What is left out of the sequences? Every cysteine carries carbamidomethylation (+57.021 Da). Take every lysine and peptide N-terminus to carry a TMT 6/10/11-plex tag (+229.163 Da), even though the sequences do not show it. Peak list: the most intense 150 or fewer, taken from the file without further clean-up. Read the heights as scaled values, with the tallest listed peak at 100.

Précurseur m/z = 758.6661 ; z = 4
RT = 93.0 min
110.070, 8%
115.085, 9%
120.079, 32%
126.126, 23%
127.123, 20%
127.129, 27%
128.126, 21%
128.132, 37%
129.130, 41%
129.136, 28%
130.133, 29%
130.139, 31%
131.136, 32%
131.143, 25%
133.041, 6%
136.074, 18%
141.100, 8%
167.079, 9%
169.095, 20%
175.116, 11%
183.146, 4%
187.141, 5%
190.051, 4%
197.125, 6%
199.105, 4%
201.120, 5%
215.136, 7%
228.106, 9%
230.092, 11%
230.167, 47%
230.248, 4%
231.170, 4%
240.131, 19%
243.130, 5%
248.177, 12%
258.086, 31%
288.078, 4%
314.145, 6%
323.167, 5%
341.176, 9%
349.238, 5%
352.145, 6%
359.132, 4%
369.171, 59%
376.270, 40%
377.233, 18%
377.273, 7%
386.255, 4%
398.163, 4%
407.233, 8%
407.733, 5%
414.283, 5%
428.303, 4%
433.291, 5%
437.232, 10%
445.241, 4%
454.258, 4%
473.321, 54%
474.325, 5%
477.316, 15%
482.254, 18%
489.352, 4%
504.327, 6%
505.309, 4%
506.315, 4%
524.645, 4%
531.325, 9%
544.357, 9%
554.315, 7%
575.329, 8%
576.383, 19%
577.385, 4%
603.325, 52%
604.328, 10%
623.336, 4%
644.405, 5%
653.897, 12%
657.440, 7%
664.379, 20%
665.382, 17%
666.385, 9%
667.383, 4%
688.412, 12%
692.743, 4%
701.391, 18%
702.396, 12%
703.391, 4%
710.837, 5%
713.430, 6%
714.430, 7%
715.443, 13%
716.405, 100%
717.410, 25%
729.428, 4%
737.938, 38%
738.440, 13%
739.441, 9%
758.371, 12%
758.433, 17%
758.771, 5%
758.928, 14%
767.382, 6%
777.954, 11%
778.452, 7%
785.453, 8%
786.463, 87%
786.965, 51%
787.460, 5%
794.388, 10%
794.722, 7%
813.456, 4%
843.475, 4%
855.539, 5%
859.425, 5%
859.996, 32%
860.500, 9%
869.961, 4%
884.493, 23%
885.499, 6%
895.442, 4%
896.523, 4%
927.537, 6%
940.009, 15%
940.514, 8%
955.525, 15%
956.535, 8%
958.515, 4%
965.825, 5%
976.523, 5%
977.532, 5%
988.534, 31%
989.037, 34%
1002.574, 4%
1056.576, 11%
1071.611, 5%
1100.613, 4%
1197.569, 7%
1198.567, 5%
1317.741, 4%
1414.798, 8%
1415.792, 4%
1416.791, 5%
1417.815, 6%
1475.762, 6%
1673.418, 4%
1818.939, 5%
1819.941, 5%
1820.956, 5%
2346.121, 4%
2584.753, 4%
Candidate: FPELPAATPCFPPAPRPTPTLAPK (high, 99%)
Modified residues: only the fixed ones | Elemental formula: C137[13C]8H225N31[15N]2O35S | Explained intensity: 67% | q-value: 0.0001 | Protein match: RING finger protein 208 (Rnf208, Q8K0W3) | Observed mass: 3030.635 Da
Annotated peaks:
| m/z | ion |
|---|---|
| 716.405 | b4 |
| 786.463 | y13++ |
| 473.321 | y2 |
| 603.325 | b3 |
| 786.965 | y13++ isotope |
| 230.167 | tag ion |
| 129.130 | reporter ion |
| 376.270 | y1 |
| 737.938 | y12++ |
| 128.132 | reporter ion |
| 989.037 | y16++ isotope |
| 120.079 | imm F |
| 131.136 | reporter ion |
| 859.996 | y14++ |
| 258.086 | int(PC) |
| 988.534 | y16++ |
| 130.139 | reporter ion |
| 130.133 | reporter ion |
| 129.136 | reporter ion |
| 127.129 | reporter ion |
| 717.410 | b4 isotope |
| 131.143 | reporter ion |
| 126.126 | reporter ion |
| 884.493 | b6 |
| 128.126 | reporter ion |
| 127.123 | reporter ion |
| 169.095 | int(PA) |
| 240.131 | int(PAA) |
| 377.233 | b1 |
| 955.525 | b7 |
| 940.009 | y15++ |
| 738.440 | y12++ isotope |
| 688.412 | a4 |
| 653.897 | y10++ |
| 777.954 | y13-NH3++ |
| 230.092 | int(PC-CO) |
| 1056.576 | b8 |
| 604.328 | b3 isotope |
| 437.232 | int(PELP) |
| 341.176 | int(PAAT) |
| 544.357 | y3 |
| 860.500 | y14++ isotope |
| 141.100 | int(PA-CO) |
| 940.514 | y15++ isotope |
| 956.535 | b7 isotope |
| 575.329 | a3 |
| 377.273 | y1 isotope |
| 657.440 | y4 |
| 215.136 | int(TL) |
| 778.452 | y13-NH3++ isotope |
| 197.125 | int(TL-H2O) |
| 133.041 | imm C(cam) |
| 885.499 | b6 isotope |
| 927.537 | a7 |
| 855.539 | y6 |
| 187.141 | int(TL-CO) |
| 787.460 | y13++ 2nd isotope |
| 349.238 | a1 |
| 474.325 | y2 isotope |
| 243.130 | int(EL) |
| 524.645 | y13+++ |
| 729.428 | y12-NH3++ |
| 199.105 | int(TP) |
| 231.170 | tag ion isotope |
| 813.456 | b5 |
| 359.132 | int(TPC) |

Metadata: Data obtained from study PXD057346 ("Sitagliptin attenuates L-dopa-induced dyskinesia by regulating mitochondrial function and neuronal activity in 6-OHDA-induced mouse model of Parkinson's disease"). Source organism: Mus musculus. Sample details: run type: fraction series; material: striatum; mixed conditions: vehicle + L-dopa and sitagliptin + L-dopa; fraction: fraction 01. The digesting enzyme was trypsin. For these measurements the instrument was Orbitrap Exploris 240 and fragmentation was done by HCD.